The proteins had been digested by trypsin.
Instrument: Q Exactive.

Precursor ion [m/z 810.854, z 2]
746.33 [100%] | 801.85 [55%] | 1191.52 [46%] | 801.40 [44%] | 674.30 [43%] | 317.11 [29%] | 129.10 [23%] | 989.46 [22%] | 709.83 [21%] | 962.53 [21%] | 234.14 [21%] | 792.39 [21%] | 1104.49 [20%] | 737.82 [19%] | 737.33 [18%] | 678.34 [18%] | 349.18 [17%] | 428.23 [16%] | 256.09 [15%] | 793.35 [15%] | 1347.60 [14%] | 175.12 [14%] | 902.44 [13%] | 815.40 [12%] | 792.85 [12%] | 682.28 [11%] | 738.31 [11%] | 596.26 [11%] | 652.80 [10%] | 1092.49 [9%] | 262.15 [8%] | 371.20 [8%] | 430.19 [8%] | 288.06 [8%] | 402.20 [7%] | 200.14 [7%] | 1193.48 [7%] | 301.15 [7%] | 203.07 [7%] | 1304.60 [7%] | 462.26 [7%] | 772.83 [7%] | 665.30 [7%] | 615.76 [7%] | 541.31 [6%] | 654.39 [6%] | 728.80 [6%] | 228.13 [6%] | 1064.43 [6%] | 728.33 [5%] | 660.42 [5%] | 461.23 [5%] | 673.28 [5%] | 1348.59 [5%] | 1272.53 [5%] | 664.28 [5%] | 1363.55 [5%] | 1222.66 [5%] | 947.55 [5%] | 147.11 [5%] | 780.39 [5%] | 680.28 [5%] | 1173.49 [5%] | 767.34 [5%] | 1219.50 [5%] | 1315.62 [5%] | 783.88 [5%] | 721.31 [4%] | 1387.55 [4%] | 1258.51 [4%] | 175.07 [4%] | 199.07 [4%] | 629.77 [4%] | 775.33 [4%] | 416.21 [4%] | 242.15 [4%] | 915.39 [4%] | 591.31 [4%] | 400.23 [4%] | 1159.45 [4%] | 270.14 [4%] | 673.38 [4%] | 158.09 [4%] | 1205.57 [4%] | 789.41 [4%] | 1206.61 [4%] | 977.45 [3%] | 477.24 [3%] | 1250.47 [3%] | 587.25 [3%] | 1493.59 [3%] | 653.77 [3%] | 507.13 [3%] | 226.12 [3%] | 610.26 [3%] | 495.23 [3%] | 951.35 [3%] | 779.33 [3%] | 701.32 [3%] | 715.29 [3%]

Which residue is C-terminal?
Arginine, R.

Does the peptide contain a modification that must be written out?
No modification to report.

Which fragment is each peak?
158.09 (y1-NH3), 175.07 (a2), 175.12 (y1), 203.07 (b2), 262.15 (y2), 317.11 (b3), 349.18 (y3), 402.20 (a4), 430.19 (b4), 462.26 (y4), 495.23 (y9++), 587.25 (y11-H2O++), 591.31 (y5), 596.26 (y11++), 652.80 (y12++), 678.34 (y6), 680.28 (b13++), 701.32 (y13-NH3++), 709.83 (y13++), 715.29 (b14-NH3++), 767.34 (y14++), 801.85 (precursor-H2O++), 815.40 (y7), 902.44 (y8), 989.46 (y9), 1104.49 (y10), 1159.45 (b11), 1173.49 (y11-H2O), 1191.52 (y11), 1272.53 (b12), 1304.60 (y12)

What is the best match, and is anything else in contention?
SDNLSDSSHSEISSR, probability 90%

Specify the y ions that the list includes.
y1, y2, y3, y4, y5, y6, y7, y8, y9, y10, y11, y12, y13 and y14.

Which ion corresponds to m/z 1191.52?
At m/z 1191.52 the ion is y11, which denotes the last 11 residues (SDSSHSEISSR), charge 1+.